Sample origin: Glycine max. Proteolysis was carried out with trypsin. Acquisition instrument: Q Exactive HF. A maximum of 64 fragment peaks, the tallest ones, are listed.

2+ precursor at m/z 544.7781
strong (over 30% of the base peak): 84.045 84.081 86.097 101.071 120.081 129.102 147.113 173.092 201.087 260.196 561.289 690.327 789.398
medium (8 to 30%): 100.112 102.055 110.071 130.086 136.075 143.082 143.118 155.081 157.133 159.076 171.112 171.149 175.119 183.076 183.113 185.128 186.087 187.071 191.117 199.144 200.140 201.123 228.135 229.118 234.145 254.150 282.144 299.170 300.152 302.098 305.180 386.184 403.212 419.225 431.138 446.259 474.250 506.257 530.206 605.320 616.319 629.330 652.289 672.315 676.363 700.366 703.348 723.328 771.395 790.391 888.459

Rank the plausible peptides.
EAVVEDGEIK (very strong, 99%)

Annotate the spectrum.
84.045 E-18 immonium; 84.081 K-17 immonium; 86.097 L/I immonium; 102.055 a1; 129.102 y1-18; 130.086 y1-17; 147.113 y1; 173.092 a2; 183.076 b2-18; 201.087 b2; 260.196 y2; 282.144 b3-18; 300.152 b3; 302.098 internal EDG; 431.138 internal EDGE; 446.259 y4; 561.289 y5; 672.315 y6-18; 690.327 y6; 771.395 y7-18; 789.398 y7; 888.459 y8
Probably co-isolated: LGQLAVSNASK [z=2] - 171.112 b2; 234.145 y2; 299.170 b3; 305.180 y3; 419.225 y4; 506.257 y5; 605.320 y6; 676.363 y7